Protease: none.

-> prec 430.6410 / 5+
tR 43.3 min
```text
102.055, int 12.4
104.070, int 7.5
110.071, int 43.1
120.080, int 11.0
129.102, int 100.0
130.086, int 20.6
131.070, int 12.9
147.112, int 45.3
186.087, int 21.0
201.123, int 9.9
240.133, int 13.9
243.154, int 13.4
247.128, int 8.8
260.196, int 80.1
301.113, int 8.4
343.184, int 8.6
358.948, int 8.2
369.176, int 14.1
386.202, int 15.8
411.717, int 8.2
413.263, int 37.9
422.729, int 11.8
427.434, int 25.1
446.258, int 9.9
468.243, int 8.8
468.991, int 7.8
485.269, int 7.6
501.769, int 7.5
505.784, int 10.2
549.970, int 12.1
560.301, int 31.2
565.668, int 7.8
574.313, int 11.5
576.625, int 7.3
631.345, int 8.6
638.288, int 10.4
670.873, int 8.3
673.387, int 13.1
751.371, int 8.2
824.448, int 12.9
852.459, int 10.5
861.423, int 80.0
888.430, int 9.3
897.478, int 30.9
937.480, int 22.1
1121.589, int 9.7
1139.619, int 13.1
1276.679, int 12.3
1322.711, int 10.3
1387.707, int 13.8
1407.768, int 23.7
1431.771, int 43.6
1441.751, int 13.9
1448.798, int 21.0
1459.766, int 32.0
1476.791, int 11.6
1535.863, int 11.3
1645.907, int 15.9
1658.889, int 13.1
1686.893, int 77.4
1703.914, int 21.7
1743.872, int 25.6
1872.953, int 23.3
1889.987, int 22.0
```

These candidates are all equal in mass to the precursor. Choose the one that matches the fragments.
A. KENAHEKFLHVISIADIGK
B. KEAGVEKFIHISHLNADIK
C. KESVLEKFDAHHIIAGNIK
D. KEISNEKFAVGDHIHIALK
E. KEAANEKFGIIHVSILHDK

KEAGVEKFIHISHLNADIK, listed as B. Counting the matched b and y ions gives 2 for A, 18 for B, 7 for C, 4 for D and 3 for E.

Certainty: 99%
Peak labels: 147.11: y1, 260.20: y2, 446.26: y4, 560.30: y5, 673.39: y6, 897.48: y8, 505.78: y9^2+, 574.31: y10^2+, 1407.77: y12, 1535.86: y13, 631.35: y17^3+, 386.20: b4, 485.27: b5, 1139.62: b10, 1476.79: b13, 1703.91: b15, 852.46: b15^2+, 1889.99: b17, 129.10: y1-18, 130.09: y1-17, 824.45: y14-17^2+, 240.13: b2-18, 369.18: b4-17, 468.24: b5-17, 1322.71: b12-17, 1459.77: b13-17, 1686.89: b15-17, 1872.95: b17-17, 1448.80: a13, 186.09: internal NA, 201.12: internal IS, 301.11: internal NAD, 102.06: immonium E, 110.07: immonium H, 120.08: immonium F